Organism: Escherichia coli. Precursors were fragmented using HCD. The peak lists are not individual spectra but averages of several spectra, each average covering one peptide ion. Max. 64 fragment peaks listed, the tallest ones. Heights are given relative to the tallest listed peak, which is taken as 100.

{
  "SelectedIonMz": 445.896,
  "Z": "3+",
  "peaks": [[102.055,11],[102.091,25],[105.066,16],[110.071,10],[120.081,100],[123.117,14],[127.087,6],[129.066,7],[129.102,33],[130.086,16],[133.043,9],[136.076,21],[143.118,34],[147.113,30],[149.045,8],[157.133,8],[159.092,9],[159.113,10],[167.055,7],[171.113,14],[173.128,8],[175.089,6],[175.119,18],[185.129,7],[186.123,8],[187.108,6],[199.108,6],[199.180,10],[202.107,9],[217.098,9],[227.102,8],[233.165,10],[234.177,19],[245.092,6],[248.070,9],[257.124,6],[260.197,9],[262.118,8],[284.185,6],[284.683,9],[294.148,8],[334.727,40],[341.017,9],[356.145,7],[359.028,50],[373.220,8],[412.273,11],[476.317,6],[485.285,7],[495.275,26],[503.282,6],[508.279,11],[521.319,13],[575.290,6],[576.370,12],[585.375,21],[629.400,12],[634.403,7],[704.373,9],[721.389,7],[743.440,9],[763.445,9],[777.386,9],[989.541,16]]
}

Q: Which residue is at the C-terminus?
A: Residue: lysine (K).

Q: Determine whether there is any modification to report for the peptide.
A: Yes. The peptide carries the following: carbamidomethylation on C3.

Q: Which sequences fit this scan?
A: VSC(+57.02)PEEIAFRK (confident, 99%)

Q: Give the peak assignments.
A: 102.055 (E immonium), 120.081 (F immonium), 129.102 (y(1)-H2O), 130.086 (y(1)-NH3), 133.043 (C(cam) immonium), 147.113 (y(1)), 159.113 (a(2)), 187.108 (b(2)), 356.145 (int PEE), 373.220 (y(6)-H2O++), 495.275 (y(8)++), 521.319 (y(4)), 575.290 (y(9)++), 634.403 (y(5)), 763.445 (y(6)), 989.541 (y(8))

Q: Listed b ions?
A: b2.